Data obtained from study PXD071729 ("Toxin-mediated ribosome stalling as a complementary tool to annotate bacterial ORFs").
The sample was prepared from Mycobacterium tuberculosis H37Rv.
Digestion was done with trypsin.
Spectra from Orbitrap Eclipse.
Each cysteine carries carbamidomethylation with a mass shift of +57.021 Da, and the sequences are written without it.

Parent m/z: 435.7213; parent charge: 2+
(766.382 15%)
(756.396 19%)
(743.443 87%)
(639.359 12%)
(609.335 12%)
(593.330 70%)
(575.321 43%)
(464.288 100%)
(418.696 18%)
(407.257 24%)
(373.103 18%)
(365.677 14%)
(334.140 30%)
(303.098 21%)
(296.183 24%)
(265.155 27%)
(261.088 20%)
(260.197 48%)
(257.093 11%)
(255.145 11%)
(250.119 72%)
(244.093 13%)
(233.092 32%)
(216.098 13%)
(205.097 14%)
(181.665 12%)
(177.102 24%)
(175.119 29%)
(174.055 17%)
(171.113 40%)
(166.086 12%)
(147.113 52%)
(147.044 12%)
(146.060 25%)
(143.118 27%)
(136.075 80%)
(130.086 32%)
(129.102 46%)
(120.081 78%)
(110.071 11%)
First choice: NYEGFLK
Est. probability: 99%
Alternative assignments: n/a
Theoretical neutral mass: 869.4283 Da; Mass error: -0.3 ppm; Matched intensity: 58%; Cleavages seen: 5 of 6; Protein: Protein translocase subunit SecY (secY, P9WGN3); Residues: 435-441; Neutral mass: 869.428 Da
Peak annotations: imm F 120.081, y1-H2O 129.102, y1-NH3 130.086, imm Y 136.075, y1 147.113, GF-CO internal 177.102, GF internal 205.097, a2 250.119, y2 260.197, b2-NH3 261.088, EGF internal 334.140, y4 464.288, y5-H2O 575.321, y5 593.330, y6 756.396